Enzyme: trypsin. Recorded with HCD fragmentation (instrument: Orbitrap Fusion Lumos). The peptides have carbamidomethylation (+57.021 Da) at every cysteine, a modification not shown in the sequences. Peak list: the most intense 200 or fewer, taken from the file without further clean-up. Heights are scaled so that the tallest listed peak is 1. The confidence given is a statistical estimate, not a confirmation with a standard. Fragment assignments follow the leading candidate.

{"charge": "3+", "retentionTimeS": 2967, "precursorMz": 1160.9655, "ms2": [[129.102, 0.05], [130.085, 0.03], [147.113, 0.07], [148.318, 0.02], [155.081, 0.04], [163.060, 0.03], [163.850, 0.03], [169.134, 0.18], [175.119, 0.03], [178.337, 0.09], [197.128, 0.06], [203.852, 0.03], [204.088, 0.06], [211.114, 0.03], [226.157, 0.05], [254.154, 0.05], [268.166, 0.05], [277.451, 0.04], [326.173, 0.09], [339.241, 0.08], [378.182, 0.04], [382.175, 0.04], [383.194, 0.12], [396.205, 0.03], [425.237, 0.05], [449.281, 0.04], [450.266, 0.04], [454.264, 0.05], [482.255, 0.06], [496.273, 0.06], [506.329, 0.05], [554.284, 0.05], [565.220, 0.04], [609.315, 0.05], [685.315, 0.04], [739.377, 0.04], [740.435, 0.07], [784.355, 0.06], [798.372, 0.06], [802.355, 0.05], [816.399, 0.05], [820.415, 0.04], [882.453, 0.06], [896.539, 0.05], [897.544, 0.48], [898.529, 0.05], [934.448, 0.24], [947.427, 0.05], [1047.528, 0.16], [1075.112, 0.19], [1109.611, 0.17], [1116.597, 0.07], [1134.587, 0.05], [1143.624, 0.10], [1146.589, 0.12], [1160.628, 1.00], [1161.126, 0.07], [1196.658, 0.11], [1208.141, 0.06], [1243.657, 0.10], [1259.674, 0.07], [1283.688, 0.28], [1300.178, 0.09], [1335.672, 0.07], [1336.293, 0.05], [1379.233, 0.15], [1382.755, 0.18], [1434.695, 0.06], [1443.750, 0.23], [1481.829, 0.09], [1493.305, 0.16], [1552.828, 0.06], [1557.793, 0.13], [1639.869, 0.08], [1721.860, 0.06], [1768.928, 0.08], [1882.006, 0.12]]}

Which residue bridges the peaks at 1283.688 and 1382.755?
The separation is 99.067, consistent with valine (V) at residue mass 99.068.

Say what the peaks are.
y1-H2O (129.102); y1-NH3 (130.085); y1 (147.113); internal GP (155.081); internal PV-CO (169.134); internal PV (197.128); b3 (268.166); internal PVEV (425.237); y8++ (449.281); b5 (496.273); b9 (882.453); y8 (897.544); y21++ (1075.112); y10 (1109.611); y22++ (1143.624); y11 (1196.658); y23++ (1208.141); y24++ (1243.657); y12 (1283.688); y25++ (1300.178); y27++ (1379.233); y13 (1382.755); y28++ (1443.750); y14 (1481.829); y29++ (1493.305); y30++ (1557.793); y16 (1639.869); y17 (1768.928); y18 (1882.006)

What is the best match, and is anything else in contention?
IGPVEVESALAEHPAVLESAVVSSPDPIRGEVVK (0.90)

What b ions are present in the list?
b3, b5 and b9.

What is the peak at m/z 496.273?
m/z 496.273 represents b5, namely the first 5 residues (IGPVE), charge 1+.

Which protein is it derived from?
Acyl-coenzyme A synthetase ACSM5, mitochondrial (Acsm5, Q8BGA8), residues 481 to 514.

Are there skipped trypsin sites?
The count is 1, after R29.